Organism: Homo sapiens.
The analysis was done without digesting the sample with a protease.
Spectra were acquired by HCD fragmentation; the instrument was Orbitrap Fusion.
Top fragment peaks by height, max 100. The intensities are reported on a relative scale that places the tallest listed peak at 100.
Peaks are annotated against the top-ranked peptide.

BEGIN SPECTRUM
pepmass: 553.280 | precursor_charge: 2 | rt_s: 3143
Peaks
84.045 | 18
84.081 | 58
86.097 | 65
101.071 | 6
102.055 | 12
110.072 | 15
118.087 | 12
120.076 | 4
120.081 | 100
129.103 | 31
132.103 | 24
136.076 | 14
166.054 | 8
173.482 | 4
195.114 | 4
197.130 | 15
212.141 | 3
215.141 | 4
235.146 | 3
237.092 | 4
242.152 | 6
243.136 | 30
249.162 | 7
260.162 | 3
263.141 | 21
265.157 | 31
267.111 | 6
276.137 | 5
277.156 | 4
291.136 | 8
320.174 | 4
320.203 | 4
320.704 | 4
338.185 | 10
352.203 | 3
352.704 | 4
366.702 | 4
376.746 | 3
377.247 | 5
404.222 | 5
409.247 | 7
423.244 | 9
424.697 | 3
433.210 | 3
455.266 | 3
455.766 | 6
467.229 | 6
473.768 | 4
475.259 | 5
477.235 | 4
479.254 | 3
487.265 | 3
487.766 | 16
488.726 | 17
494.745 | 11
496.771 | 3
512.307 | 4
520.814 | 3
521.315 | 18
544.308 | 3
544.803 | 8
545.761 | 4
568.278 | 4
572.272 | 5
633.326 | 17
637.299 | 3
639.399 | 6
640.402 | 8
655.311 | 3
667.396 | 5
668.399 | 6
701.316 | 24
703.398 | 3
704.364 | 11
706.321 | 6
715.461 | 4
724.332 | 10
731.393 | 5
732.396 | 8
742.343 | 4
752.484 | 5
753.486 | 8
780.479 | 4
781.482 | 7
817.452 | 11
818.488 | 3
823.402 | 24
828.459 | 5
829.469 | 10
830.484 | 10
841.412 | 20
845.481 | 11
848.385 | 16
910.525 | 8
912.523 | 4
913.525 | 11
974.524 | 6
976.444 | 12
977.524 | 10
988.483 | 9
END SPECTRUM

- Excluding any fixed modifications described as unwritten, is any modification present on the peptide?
  None.

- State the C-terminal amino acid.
  Valine, symbol V.

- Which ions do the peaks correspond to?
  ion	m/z
imm. E-H2O	84.045
imm. L/I	86.097
imm. E	102.055
imm. H	110.072
y_1	118.087
imm. F	120.081
y_2	265.157
b_3-H2O	320.174
b_3	338.185
b_4	467.229
b_9^2	494.745
b_5	568.278
b_6-H2O	637.299
b_6	655.311
b_7-H2O	724.332
b_7	742.343
b_8-H2O	823.402
b_8	841.412
b_9	988.483

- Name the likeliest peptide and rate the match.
  SLHETSSVFV
Confidence: 0.99
Likely also present: KQADEEFQI/2 at m/z 554.27, with y_1 132.103, y_2 260.162, b_5 572.272, b_6 701.316, b_7 848.385, b_8 976.444